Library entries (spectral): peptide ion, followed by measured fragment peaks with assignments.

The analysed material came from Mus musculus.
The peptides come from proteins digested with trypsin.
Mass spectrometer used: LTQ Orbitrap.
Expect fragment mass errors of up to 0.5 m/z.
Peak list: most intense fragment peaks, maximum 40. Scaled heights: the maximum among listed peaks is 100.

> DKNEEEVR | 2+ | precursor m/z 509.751
peak 175.1 18 y1
peak 242.1 13
peak 274.3 13 y2
peak 306.2 20
peak 416.5 11
peak 423.7 7
peak 424.5 7
peak 444.5 7
peak 449.5 8
peak 451.6 7
peak 452.3 14 y7^2
peak 453.0 9
peak 456.7 8
peak 457.6 9
peak 465.5 15
peak 466.2 10
peak 472.7 8
peak 473.4 23
peak 474.5 16
peak 475.4 6
peak 478.6 9
peak 479.8 21
peak 480.5 11
peak 482.5 6
peak 483.5 9
peak 487.1 14 b4
peak 488.0 8
peak 489.0 13
peak 490.5 25
peak 491.3 91
peak 492.3 100
peak 493.5 9
peak 499.8 47
peak 500.5 31
peak 501.2 90 precursor-18^2
peak 661.4 12 y5
peak 729.4 7
peak 775.4 28 y6
peak 776.5 9 y6+i
peak 816.6 12
Conf.: very high

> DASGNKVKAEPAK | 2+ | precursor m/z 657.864
peak 226.2 6
peak 297.3 6 y3-18
peak 301.2 78
peak 315.3 31 y3
peak 398.3 8
peak 416.2 36
peak 426.4 7 y4-18
peak 444.5 5 y4
peak 515.4 12 y5
peak 521.5 7 y10^2
peak 530.4 5
peak 547.6 5
peak 556.3 9 b6-17
peak 565.2 24 y11^2
peak 585.1 14 b12^2
peak 591.8 16
peak 594.1 44
peak 600.7 61 y12^2
peak 609.3 9
peak 622.4 9
peak 623.4 13
peak 625.4 5 y6-18
peak 638.7 6
peak 639.9 37
peak 640.8 67
peak 643.4 13 y6
peak 644.5 6
peak 649.1 55 precursor-18^2
peak 649.7 100
peak 672.5 13 b7
peak 742.7 12 y7
peak 800.5 5 b8
peak 853.6 6
peak 871.4 6 b9
peak 885.6 9
peak 982.6 6 b10-18
peak 983.7 11 b10-17
peak 1000.6 47 b10
peak 1001.6 22 b10+i
peak 1168.8 5 b12
Conf.: very high